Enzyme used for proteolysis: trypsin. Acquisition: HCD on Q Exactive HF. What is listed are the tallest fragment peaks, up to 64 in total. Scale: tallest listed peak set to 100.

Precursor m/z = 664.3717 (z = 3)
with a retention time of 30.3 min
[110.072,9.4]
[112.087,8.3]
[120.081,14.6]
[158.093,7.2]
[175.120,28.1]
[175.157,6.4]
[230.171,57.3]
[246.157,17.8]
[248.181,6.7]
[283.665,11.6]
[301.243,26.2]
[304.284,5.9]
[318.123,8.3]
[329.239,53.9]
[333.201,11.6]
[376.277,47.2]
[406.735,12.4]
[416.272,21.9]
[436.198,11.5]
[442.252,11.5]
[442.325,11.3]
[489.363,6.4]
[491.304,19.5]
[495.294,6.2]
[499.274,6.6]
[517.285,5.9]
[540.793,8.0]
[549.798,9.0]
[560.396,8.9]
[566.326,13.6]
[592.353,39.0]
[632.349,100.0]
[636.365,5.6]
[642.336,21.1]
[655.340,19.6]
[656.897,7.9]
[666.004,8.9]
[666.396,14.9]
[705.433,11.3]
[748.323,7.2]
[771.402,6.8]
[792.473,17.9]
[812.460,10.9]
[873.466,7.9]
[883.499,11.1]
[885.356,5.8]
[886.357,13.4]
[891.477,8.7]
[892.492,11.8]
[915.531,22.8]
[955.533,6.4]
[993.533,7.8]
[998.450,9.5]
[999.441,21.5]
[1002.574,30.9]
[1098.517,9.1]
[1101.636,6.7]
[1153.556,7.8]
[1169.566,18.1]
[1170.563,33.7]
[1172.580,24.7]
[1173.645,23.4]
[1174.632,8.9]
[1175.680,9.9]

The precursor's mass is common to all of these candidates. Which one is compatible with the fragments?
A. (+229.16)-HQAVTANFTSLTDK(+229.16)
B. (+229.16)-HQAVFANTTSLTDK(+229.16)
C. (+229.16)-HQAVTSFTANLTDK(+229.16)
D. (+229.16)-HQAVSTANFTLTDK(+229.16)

Best fit: B

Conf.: firm
Peak annotations: 110.072 (imm H), 120.081 (imm F), 230.171 (tag ion), 246.157 (y2^2), 283.665 (b3^2), 333.201 (b4^2), 376.277 (y1), 406.735 (b5^2), 442.252 (b6^2), 491.304 (y2), 495.294 (b2), 499.274 (b7^2), 540.793 (b8-18^2), 549.798 (b8^2), 566.326 (b3), 592.353 (y3), 655.340 (y10-17^2), 705.433 (y4), 792.473 (y5), 812.460 (b5), 883.499 (b6)